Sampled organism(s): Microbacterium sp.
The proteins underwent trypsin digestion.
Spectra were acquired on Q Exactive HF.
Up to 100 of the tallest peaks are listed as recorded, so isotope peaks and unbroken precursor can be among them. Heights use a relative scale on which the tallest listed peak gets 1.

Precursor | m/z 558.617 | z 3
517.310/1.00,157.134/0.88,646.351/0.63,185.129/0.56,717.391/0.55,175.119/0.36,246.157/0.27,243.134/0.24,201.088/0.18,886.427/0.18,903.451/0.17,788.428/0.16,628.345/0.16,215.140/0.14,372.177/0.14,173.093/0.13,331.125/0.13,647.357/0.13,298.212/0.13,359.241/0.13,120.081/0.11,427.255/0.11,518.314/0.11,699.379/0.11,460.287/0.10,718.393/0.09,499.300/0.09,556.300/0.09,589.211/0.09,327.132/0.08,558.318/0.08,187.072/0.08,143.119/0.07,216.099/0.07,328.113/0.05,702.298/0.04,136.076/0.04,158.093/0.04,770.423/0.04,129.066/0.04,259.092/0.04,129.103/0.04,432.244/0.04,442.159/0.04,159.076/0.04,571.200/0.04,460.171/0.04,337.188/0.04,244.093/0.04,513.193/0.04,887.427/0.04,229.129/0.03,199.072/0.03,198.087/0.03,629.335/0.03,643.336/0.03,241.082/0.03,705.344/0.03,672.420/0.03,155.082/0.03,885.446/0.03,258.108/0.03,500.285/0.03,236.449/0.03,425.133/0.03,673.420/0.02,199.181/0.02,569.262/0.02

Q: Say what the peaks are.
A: 157.134 a(2); 158.093 y(1)-NH3; 159.076 int GT; 173.093 int AE-CO; 175.119 y(1); 185.129 b(2); 187.072 int DA; 198.087 int SQ-H2O; 201.088 int AE; 215.140 int TL; 216.099 int SQ; 229.129 y(2)-NH3; 241.082 int EE-H2O; 243.134 int IE; 244.093 int QD; 246.157 y(2); 258.108 int DAA; 259.092 int EE; 298.212 b(3); 331.125 int SQD; 359.241 y(3); 372.177 int IEE; 427.255 b(4); 460.171 int ESQD; 460.287 y(4); 499.300 y(5)-H2O; 500.285 y(5)-NH3; 517.310 y(5); 518.314 y(5) 13C; 556.300 b(5); 628.345 y(6)-H2O; 643.336 b(6); 646.351 y(6); 647.357 y(6) 13C; 699.379 y(7)-H2O; 717.391 y(7); 718.393 y(7) 13C; 770.423 y(8)-H2O; 788.428 y(8); 885.446 y(9)-H2O; 903.451 y(9)

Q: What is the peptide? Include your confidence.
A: AIIEESQDAAEGTLAR (prob. 99%)